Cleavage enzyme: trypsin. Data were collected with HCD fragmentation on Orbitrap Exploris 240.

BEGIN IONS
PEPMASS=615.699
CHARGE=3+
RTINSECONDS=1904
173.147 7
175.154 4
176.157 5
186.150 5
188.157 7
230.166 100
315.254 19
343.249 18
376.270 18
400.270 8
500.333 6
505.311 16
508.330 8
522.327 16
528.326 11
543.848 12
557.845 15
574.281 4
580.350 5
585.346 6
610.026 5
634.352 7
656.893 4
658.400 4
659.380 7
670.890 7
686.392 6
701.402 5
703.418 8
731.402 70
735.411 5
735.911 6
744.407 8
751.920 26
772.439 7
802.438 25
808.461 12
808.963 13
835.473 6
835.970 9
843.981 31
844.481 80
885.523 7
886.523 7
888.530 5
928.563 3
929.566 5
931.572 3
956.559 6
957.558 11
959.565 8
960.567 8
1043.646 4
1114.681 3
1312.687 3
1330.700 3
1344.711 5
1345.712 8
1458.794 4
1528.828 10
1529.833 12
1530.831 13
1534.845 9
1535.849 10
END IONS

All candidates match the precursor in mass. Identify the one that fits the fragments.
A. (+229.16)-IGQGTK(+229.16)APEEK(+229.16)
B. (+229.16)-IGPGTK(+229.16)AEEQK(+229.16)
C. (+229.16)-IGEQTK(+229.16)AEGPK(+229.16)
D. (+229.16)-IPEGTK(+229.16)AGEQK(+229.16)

Choice A, (+229.16)-IGQGTK(+229.16)APEEK(+229.16). Count the b and y ions that match: 19 for A, 5 for B, 6 for C and 5 for D.

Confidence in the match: 99%
Matched peaks:
- whole tag, 230.166
- a1, 315.254
- b1, 343.249
- y1, 376.270
- b2, 400.270
- a3, 500.333
- y2, 505.311
- b6++, 522.327
- b3, 528.326
- b7++, 557.845
- y6++, 580.350
- b4, 585.346
- parent-NH3+++, 610.026
- y3, 634.352
- a5, 658.400
- y8++, 659.380
- b9++, 670.890
- b5, 686.392
- y4, 731.402
- b10++, 735.411
- b10++ iso1, 735.911
- y10++, 751.920
- y5, 802.438
- b6, 1043.646
- b7, 1114.681